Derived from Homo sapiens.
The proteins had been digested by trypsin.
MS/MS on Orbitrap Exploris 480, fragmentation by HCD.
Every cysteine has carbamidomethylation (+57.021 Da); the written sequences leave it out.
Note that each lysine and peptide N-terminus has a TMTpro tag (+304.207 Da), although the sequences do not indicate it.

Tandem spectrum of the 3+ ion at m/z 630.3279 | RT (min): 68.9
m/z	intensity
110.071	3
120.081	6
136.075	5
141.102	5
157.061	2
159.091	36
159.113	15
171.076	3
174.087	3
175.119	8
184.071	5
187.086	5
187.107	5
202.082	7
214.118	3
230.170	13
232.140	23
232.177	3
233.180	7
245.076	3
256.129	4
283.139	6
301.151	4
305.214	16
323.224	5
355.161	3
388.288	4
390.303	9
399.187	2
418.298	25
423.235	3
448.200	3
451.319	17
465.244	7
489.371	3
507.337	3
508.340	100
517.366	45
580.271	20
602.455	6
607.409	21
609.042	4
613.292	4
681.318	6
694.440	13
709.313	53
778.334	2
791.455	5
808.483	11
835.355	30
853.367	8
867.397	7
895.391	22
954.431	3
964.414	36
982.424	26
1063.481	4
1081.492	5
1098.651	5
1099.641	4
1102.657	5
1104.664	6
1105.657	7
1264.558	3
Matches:
#1 CDEWSVNSVGK 0.99
Elemental formula: C69[13C]14H131N17[15N]4O26S
Precursor error: -1.4 ppm
Share of listed intensity explained: 63%
Bond coverage: 10 of 10
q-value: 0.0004
Organism: Homo sapiens
Order not shown by the fragments: none
Peak assignments:
451.319  y1
508.340  y2
607.409  y3
694.440  y4
808.483  y5
465.244  b1
580.271  b2
709.313  b3
895.391  b4
982.424  b5
1081.492  b6
791.455  y5-NH3
964.414  b5-H2O
1063.481  b6-H2O
1264.558  b8-H2O
681.318  a3
867.397  a4
954.431  a5
159.113  int SV-CO
174.087  int NS-CO
184.071  int NS-H2O
187.107  int SV
202.082  int NS
214.118  int VN
245.076  int DE
283.139  int SVN-H2O
301.151  int SVN
159.091  Imm-W
305.214  intact tag